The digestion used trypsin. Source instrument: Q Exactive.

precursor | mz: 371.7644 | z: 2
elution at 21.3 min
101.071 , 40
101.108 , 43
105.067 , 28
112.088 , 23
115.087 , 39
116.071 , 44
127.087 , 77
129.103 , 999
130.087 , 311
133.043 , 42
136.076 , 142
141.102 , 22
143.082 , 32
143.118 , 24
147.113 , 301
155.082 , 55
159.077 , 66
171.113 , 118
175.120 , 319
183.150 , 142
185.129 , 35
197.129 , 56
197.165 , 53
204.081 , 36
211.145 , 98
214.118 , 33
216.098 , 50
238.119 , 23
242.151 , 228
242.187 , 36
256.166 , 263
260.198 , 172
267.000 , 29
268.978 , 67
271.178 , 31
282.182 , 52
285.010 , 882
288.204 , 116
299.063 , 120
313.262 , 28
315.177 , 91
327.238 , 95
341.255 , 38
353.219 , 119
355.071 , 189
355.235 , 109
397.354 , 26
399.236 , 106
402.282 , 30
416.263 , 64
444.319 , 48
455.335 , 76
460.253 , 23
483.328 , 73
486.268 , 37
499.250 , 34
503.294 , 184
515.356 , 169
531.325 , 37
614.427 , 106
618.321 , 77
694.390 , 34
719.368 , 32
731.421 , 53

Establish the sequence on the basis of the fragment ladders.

Since the precursor at m/z 371.7644 has charge 2+, its neutral mass is 741.514 Da.

y series | from C-terminus | start H2O + H+ (19.018):
y1 147.113: +128.095 = K
y2 260.198: +113.085 = L/I
y4 444.319: +184.121 = a mass that would fit A + L/I
y5 515.356: +71.037 = A
y6 614.427: +99.071 = V
From the last y ion to the intact peptide (MH+): 128.09 = K

Together the steps give KVA[gap 184.121]LK, with each open stretch written as its mass. Leu and Ile weigh the same, so both are written L.

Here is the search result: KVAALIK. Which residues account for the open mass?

184.121 = AL (calculated 184.121)
The peptide's calculated mass is 741.511 Da.

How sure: confident
Labelled peaks:
m/z 147.113: y1+
m/z 260.198: y2+
m/z 444.319: y4+
m/z 515.356: y5+
m/z 614.427: y6+
m/z 483.328: b5+
m/z 129.103: y1-H2O+
m/z 130.087: y1-NH3+
m/z 211.145: b2-NH3+
m/z 282.182: b3-NH3+
m/z 353.219: b4-NH3+
m/z 101.108: a1+
m/z 455.335: a5+
m/z 242.151: internal VAA
m/z 256.166: internal AAL
m/z 355.235: internal VAAL
Further peaks fit a co-eluting peptide: LKGPTDSQIR, 3+, precursor 372.21. Ions: y1+ 175.120, b2+ 242.187, y2+ 288.204, y3+ 416.263, y4+ 503.294, y5+ 618.321, y6+ 719.368